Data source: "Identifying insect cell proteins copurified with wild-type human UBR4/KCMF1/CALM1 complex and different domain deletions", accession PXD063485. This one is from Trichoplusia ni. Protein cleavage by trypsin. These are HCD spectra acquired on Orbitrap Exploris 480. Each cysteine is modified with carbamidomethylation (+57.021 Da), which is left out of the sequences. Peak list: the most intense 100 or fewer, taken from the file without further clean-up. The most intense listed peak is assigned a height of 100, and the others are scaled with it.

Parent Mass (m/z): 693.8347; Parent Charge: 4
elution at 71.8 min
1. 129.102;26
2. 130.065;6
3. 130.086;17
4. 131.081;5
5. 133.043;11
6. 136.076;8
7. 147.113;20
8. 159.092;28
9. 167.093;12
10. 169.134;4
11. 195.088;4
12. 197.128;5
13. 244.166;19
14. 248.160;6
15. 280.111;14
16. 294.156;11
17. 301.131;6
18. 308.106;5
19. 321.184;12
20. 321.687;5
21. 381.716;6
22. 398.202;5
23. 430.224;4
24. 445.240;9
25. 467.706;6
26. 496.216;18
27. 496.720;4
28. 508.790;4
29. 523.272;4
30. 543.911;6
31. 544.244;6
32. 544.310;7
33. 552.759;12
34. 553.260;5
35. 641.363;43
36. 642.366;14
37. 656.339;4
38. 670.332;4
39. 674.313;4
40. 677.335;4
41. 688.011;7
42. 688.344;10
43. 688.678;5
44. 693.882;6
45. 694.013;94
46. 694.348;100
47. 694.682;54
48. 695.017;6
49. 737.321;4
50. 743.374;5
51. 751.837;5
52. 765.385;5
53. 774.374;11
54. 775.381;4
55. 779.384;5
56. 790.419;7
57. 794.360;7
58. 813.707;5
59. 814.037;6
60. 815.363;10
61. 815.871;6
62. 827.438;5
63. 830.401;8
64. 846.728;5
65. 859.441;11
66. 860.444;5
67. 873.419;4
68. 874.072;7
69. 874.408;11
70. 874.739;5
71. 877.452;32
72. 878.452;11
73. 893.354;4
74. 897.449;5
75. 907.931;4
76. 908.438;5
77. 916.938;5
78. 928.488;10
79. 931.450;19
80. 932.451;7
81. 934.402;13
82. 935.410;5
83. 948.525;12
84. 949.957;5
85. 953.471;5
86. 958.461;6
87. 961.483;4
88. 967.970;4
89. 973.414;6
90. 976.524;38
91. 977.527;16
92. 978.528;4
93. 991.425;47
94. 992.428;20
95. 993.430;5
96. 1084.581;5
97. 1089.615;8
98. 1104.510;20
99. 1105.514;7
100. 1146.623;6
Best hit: [Carbamyl]-IHGVDWSPHHEYQLVTSSHDGSIK
Assignment confidence: 0.25
Fragment annotation: a1 129.102; y1-NH3 130.086; immonium Y 136.076; y1 147.113; immonium W 159.092; b2 294.156; b13 3+ 543.911; b13 3+ isotope 544.244; y6 656.339; y7 743.374; b13 2+ 815.363; b13 2+ isotope 815.871; y8 830.401; y9 931.450; y9 isotope 932.451; y17 2+ 967.970